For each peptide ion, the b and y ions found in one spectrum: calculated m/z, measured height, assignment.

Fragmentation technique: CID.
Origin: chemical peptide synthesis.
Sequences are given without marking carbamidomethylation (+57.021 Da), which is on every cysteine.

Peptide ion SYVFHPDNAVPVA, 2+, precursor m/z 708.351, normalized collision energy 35
productMz:286.176; y:33; id:y3
productMz:385.245; y:1; id:y4
productMz:456.282; y:2; id:y5
productMz:497.239; y:1; id:b4
productMz:565.767; y:4; id:b10++
productMz:570.325; y:2; id:y6
productMz:583.304; y:2; id:y11++
productMz:614.293; y:11; id:b11++
productMz:634.298; y:3; id:b5
productMz:663.828; y:39; id:b12++
productMz:664.835; y:19; id:y12++
productMz:685.352; y:9; id:y7
productMz:782.404; y:2; id:y8
productMz:919.463; y:2; id:y9
productMz:960.421; y:1; id:b8
productMz:1031.458; y:2; id:b9
productMz:1130.526; y:100; id:b10

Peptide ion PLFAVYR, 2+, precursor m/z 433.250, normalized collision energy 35
productMz:175.119; y:2; id:y1
productMz:211.144; y:26; id:b2
productMz:328.182; y:1; id:y5++
productMz:338.182; y:5; id:y2
productMz:358.213; y:11; id:b3
productMz:437.251; y:3; id:y3
productMz:508.288; y:24; id:y4
productMz:528.318; y:2; id:b5
productMz:655.356; y:100; id:y5
productMz:768.440; y:10; id:y6

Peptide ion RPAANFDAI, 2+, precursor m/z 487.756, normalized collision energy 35
productMz:203.139; y:6; id:y2
productMz:254.161; y:3; id:b2
productMz:318.166; y:2; id:y3
productMz:329.177; y:2; id:b6++
productMz:386.690; y:12; id:b7++
productMz:396.235; y:4; id:b4
productMz:422.209; y:100; id:b8++
productMz:465.234; y:5; id:y4
productMz:510.278; y:6; id:b5
productMz:657.347; y:6; id:b6
productMz:772.374; y:17; id:b7
productMz:843.411; y:35; id:b8

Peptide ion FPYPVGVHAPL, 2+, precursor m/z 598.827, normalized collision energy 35
productMz:229.155; y:53; id:y2
productMz:245.128; y:15; id:b2
productMz:300.192; y:10; id:y3
productMz:346.708; y:2; id:y7++
productMz:395.235; y:10; id:y8++
productMz:408.192; y:27; id:b3
productMz:437.251; y:14; id:y4
productMz:449.235; y:15; id:b8++
productMz:476.766; y:57; id:y9++
productMz:484.753; y:28; id:b9++
productMz:505.245; y:7; id:b4
productMz:525.293; y:36; id:y10++
productMz:533.279; y:16; id:b10++
productMz:536.319; y:7; id:y5
productMz:661.334; y:2; id:b6
productMz:692.409; y:16; id:y7
productMz:760.403; y:12; id:b7
productMz:789.462; y:70; id:y8
productMz:897.462; y:22; id:b8
productMz:952.525; y:21; id:y9
productMz:968.499; y:100; id:b9
productMz:1049.578; y:2; id:y10

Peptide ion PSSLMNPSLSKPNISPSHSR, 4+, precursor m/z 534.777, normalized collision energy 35
productMz:175.119; y:1; id:y1
productMz:185.092; y:4; id:b2
productMz:243.625; y:2; id:y4++
productMz:262.151; y:2; id:y2
productMz:272.124; y:2; id:b3
productMz:292.151; y:17; id:y5++
productMz:332.174; y:3; id:y9+++
productMz:335.667; y:6; id:y6++
productMz:385.208; y:11; id:b4
productMz:399.210; y:13; id:y3
productMz:441.577; y:3; id:y12+++
productMz:449.230; y:2; id:y8++
productMz:470.588; y:2; id:y13+++
productMz:486.242; y:6; id:y4
productMz:497.757; y:23; id:y9++
productMz:502.939; y:100; id:y14+++
productMz:516.249; y:15; id:b5
productMz:540.953; y:2; id:y15+++
productMz:561.804; y:5; id:y10++
productMz:583.295; y:46; id:y5
productMz:584.633; y:17; id:y16+++
productMz:605.320; y:16; id:y11++
productMz:620.324; y:2; id:b12++
productMz:622.328; y:2; id:y17+++
productMz:630.292; y:26; id:b6
productMz:651.339; y:19; id:y18+++
productMz:654.663; y:2; id:b19+++
productMz:661.862; y:50; id:y12++
productMz:670.327; y:6; id:y6
productMz:677.345; y:7; id:b13++
productMz:680.349; y:9; id:y19+++
productMz:705.378; y:17; id:y13++
productMz:727.344; y:1; id:b7
productMz:733.887; y:5; id:b14++
productMz:753.905; y:47; id:y14++
productMz:777.403; y:3; id:b15++
productMz:810.926; y:8; id:y15++
productMz:814.376; y:2; id:b8
productMz:876.446; y:3; id:y16++
productMz:927.460; y:2; id:b9
productMz:994.506; y:3; id:y9

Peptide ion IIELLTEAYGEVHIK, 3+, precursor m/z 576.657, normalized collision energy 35
productMz:199.132; y:5; id:y3++
productMz:227.175; y:4; id:b2
productMz:356.218; y:2; id:b3
productMz:630.335; y:5; id:y11++
productMz:682.388; y:2; id:y6
productMz:686.877; y:9; id:y12++
productMz:751.398; y:100; id:y13++
productMz:807.940; y:10; id:y14++
productMz:845.452; y:1; id:y7

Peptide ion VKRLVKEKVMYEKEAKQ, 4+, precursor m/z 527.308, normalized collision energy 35
productMz:242.178; y:2; id:b6+++
productMz:275.171; y:2; id:y2
productMz:285.192; y:4; id:b7+++
productMz:302.177; y:3; id:y5++
productMz:346.208; y:5; id:y3
productMz:362.763; y:10; id:b6++
productMz:384.272; y:2; id:b3
productMz:404.593; y:3; id:b10+++
productMz:418.557; y:13; id:y10+++
productMz:427.285; y:5; id:b7++
productMz:448.230; y:2; id:y7++
productMz:458.948; y:10; id:b11+++
productMz:461.571; y:3; id:y11+++
productMz:475.251; y:15; id:y4
productMz:491.332; y:11; id:b8++
productMz:497.356; y:5; id:b4
productMz:501.962; y:9; id:b12+++
productMz:504.269; y:3; id:y12+++
productMz:513.750; y:11; id:y8++
productMz:540.866; y:12; id:b9++
productMz:544.660; y:7; id:b13+++
productMz:563.284; y:3; id:y9++
productMz:574.987; y:1; id:y14+++
productMz:587.675; y:14; id:b14+++
productMz:596.424; y:11; id:b5
productMz:603.346; y:9; id:y5
productMz:606.386; y:14; id:b10++
productMz:611.354; y:9; id:b15+++
productMz:627.332; y:15; id:y10++
productMz:654.052; y:100; id:b16+++
productMz:669.719; y:14; id:y16+++
productMz:687.918; y:8; id:b11++
productMz:691.853; y:9; id:y11++
productMz:724.519; y:7; id:b6
productMz:732.389; y:2; id:y6
productMz:752.439; y:35; id:b12++
productMz:755.900; y:3; id:y12++
productMz:816.487; y:5; id:b13++
productMz:853.562; y:4; id:b7
productMz:881.008; y:7; id:b14++
productMz:895.452; y:2; id:y7
productMz:916.527; y:15; id:b15++

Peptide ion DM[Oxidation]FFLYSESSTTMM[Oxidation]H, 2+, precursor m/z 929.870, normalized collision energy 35
productMz:263.070; y:1; id:b2
productMz:303.112; y:4; id:y2
productMz:410.138; y:16; id:b3
productMz:434.153; y:14; id:y3
productMz:470.181; y:2; id:y8++
productMz:535.200; y:29; id:y4
productMz:557.206; y:23; id:b4
productMz:595.229; y:2; id:y10++
productMz:636.248; y:24; id:y5
productMz:651.771; y:5; id:y11++
productMz:670.291; y:39; id:b5
productMz:723.280; y:38; id:y6
productMz:725.305; y:6; id:y12++
productMz:798.839; y:10; id:y13++
productMz:810.312; y:57; id:y7
productMz:833.354; y:64; id:b6
productMz:872.357; y:7; id:y14++
productMz:920.386; y:12; id:b7
productMz:939.355; y:12; id:y8
productMz:1026.387; y:100; id:y9
productMz:1049.428; y:18; id:b8
productMz:1136.460; y:22; id:b9
productMz:1189.450; y:90; id:y10
productMz:1223.493; y:8; id:b10
productMz:1302.534; y:41; id:y11
productMz:1324.540; y:9; id:b11
productMz:1425.588; y:3; id:b12
productMz:1449.603; y:17; id:y12
productMz:1556.628; y:2; id:b13
productMz:1596.671; y:7; id:y13
productMz:1703.664; y:4; id:b14

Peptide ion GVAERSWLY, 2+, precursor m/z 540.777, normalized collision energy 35
productMz:157.097; y:1; id:b2
productMz:182.081; y:38; id:y1
productMz:228.134; y:2; id:b3
productMz:295.165; y:32; id:y2
productMz:300.659; y:2; id:b6++
productMz:357.177; y:3; id:b4
productMz:393.698; y:3; id:b7++
productMz:427.214; y:6; id:y6++
productMz:450.240; y:70; id:b8++
productMz:462.732; y:22; id:y7++
productMz:481.245; y:4; id:y3
productMz:512.267; y:4; id:y8++
productMz:513.278; y:19; id:b5
productMz:568.277; y:4; id:y4
productMz:600.310; y:7; id:b6
productMz:724.378; y:6; id:y5
productMz:786.389; y:51; id:b7
productMz:853.420; y:8; id:y6
productMz:899.473; y:100; id:b8
productMz:924.457; y:24; id:y7

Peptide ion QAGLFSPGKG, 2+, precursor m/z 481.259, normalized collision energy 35
productMz:353.200; y:54; id:y7++
productMz:358.208; y:100; id:y4
productMz:370.208; y:23; id:b4
productMz:445.241; y:100; id:y5
productMz:517.277; y:15; id:b5
productMz:592.309; y:77; id:y6
productMz:604.309; y:15; id:b6
productMz:762.414; y:23; id:y8